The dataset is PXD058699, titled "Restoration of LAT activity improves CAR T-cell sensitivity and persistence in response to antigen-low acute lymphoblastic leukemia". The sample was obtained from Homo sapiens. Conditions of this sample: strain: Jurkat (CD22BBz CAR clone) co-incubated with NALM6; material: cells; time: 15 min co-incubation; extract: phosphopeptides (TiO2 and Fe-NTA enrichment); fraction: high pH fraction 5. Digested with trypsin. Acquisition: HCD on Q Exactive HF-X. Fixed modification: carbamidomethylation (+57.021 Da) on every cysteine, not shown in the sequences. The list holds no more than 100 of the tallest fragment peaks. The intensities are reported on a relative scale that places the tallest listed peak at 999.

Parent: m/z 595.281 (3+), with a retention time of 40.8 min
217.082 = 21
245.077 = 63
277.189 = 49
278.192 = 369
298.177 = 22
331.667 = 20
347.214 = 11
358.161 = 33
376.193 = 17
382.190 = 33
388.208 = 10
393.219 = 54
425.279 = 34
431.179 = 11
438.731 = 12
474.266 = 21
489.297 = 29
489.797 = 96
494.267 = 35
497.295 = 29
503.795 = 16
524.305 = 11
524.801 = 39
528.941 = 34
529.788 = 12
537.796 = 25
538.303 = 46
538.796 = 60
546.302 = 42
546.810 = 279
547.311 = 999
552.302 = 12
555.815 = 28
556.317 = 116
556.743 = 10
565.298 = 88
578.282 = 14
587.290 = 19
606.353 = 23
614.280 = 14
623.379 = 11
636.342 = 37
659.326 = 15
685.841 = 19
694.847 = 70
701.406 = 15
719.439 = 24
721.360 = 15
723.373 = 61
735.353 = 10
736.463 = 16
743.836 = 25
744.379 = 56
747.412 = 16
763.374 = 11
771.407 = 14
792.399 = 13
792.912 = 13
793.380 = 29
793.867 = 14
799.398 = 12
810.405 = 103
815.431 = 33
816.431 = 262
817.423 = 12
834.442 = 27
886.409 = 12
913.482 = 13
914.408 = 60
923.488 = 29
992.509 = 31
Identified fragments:
- y3, 393.219
- y4, 494.267
- y5, 565.298
- y6, 636.342
- y7, 723.373
- y8, 810.405
- y9, 923.488
- y11^2+, 614.280
- y14^2+, 743.836
- b3, 298.177
- b8^2+, 431.179
- y3-NH3, 376.193
- y8-H2O, 792.399
- y10-H3PO4, 992.509
- y13-H3PO4^2+, 659.326
- y14-H3PO4^2+, 694.847
- y15-H3PO4^2+, 744.379
- y16-H3PO4^2+, 792.912
- b8-H3PO4, 763.374
- b8-H3PO4^2+, 382.190
- b9-H3PO4^2+, 438.731
First choice: TPVASTHS(+79.97)ISSAATPDR(+6.02) (likely); else TPVAS(+79.97)THSISSAATPDR(+6.02) (long shot)
Positional isomers that this scan does not fully resolve.
Protein's organism: Homo sapiens
Precursor neutral mass: 1782.821 Da